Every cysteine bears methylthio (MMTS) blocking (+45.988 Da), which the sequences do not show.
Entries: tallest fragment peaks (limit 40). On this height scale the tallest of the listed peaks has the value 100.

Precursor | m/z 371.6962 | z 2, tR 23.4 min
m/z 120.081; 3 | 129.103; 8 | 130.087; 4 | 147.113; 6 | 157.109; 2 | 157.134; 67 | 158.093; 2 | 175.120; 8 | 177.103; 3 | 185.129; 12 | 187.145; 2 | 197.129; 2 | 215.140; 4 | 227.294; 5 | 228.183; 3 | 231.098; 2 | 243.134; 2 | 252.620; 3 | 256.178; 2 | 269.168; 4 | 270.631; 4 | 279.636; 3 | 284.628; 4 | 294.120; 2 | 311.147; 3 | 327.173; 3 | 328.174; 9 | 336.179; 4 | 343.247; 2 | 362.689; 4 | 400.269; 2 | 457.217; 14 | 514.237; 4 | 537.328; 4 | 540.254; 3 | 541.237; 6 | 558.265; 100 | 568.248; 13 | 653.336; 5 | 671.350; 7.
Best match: ALPDGNR
Est. probability: 75%
Lower-ranked matches: other (25%)
Matched peaks:
558.27  y5
157.13  a2
185.13  b2
328.17  y3-H2O
175.12  y1
671.35  y6
541.24  y5-NH3
653.34  y6-H2O
336.18  y6 2+
362.69  prec-H2O 2+
270.63  y5-H2O 2+
279.64  y5 2+
327.17  y6-H2O 2+
540.25  y5-H2O
157.11  y1-H2O
158.09  y1-NH3

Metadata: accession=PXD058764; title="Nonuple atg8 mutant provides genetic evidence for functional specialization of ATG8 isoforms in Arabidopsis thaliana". Species sampled: Arabidopsis thaliana. Recorded for this sample: strain: Col-0; material: seedlings, 7-day-old; extract: streptavidin pull-down of biotinylated proteins, on-bead trypsin digest. Proteins were proteolysed with trypsin. Fragmentation was carried out by HCD, with Orbitrap Exploris 480 as the instrument.